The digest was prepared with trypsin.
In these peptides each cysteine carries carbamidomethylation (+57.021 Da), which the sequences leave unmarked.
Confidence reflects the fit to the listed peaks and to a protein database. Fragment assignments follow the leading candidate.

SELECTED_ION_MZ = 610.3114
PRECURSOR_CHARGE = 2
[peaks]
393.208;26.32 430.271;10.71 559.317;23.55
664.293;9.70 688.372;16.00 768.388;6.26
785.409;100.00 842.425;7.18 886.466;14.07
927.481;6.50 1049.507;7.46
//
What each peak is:
ion	m/z
y6++	393.208
y3	430.271
y4	559.317
y5	688.372
y6-NH3	768.388
y6	785.409
y7	886.466
y8	1049.507
Leading candidate: VAYTPEEAK(+56.03)R, highly likely
Error: -13.3 ppm
Measured neutral mass: 1218.608 Da
Order not shown by the fragments: V1-A2, A8-R10